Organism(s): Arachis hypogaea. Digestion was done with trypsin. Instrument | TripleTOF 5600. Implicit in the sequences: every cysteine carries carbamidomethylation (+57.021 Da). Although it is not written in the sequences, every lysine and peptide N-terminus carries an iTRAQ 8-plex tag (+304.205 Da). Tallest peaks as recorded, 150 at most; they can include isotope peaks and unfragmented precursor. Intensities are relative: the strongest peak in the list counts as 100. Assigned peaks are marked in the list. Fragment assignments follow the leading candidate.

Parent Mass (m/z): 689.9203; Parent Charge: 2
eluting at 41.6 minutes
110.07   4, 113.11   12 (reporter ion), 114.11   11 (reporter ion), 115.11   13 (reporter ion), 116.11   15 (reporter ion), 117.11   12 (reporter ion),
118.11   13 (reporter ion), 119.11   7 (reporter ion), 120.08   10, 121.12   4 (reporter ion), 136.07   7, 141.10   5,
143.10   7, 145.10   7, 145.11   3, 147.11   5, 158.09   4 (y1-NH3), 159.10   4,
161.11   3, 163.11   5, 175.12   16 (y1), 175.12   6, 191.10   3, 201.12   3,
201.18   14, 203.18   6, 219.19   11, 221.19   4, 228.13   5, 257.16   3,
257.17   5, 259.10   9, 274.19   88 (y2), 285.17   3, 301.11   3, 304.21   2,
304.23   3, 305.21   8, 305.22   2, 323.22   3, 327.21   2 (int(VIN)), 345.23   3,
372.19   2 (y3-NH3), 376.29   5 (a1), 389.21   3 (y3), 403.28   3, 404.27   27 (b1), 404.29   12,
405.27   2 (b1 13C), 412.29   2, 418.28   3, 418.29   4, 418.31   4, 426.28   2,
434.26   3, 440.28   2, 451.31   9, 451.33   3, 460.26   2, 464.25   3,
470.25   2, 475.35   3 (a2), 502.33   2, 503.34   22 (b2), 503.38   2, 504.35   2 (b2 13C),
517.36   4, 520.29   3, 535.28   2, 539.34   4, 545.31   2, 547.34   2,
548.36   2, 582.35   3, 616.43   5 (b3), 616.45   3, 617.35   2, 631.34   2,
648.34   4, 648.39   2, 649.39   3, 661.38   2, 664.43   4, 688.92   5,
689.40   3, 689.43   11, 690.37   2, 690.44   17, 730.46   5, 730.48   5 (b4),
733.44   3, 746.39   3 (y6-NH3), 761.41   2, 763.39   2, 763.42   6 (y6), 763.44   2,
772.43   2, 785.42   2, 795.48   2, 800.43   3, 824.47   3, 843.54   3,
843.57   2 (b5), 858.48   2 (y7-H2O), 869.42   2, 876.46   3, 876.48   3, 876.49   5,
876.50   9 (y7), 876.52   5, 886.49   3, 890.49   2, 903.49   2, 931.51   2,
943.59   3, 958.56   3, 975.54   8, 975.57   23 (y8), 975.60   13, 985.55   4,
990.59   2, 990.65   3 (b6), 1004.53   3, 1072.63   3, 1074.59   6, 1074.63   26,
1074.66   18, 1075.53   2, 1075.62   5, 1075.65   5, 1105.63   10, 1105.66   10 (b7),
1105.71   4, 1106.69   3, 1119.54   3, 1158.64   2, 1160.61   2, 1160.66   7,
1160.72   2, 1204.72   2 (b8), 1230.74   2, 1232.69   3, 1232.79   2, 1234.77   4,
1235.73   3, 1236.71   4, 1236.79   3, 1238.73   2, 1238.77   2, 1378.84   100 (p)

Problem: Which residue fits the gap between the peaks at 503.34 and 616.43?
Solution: The separation is 113.09, consistent with leucine or isoleucine (L/I) at residue mass 113.08.

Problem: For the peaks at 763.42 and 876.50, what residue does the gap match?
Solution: Spacing 113.08 -> leucine or isoleucine (L/I), residue mass 113.08.

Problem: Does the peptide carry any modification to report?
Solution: None.

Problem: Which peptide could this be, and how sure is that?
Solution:
  VVINIFDVR (firm)

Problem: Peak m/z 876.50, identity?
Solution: What appears at m/z 876.50 is y7, namely the last 7 residues (INIFDVR), charge 1+.

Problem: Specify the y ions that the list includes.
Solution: y1, y2, y3, y6, y7 and y8.